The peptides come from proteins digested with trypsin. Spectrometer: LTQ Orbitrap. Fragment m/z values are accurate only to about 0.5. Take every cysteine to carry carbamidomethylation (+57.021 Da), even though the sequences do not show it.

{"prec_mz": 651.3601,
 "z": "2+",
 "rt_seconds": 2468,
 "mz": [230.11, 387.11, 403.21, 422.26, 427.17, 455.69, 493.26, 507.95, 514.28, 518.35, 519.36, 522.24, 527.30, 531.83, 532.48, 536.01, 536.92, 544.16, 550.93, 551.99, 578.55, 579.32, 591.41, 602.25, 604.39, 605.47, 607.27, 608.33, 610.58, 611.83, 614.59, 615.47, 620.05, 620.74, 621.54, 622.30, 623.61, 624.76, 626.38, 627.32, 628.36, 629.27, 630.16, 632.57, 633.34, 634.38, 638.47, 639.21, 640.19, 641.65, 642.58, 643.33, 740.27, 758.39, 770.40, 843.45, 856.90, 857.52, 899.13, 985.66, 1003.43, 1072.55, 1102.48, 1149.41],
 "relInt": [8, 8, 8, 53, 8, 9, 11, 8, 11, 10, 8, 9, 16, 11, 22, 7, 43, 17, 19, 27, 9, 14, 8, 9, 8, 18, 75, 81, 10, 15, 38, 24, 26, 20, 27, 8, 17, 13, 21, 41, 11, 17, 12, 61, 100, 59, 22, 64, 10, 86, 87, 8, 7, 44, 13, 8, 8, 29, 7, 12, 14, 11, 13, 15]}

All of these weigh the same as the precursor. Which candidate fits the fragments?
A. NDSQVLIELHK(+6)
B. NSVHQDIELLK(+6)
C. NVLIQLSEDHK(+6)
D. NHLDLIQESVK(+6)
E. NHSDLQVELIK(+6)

A fits best. Matching the b and y ions to the spectrum gives 13 for A, 5 for B, 2 for C, 1 for D and 4 for E.

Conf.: 99%
What each peak is:
b_2: 230.11
y_3: 403.21
b_4-18: 427.17
y_8^2: 493.26
y_4-18: 514.28
y_4: 532.48
y_9^2: 536.92
b_5: 544.16
b_6-18: 639.21
b_6-18 isotope: 640.19
parent-18^2: 642.58
y_6-18: 740.27
y_6: 758.39
b_7: 770.40
y_7: 857.52
y_8: 985.66
y_9: 1072.55
b_10: 1149.41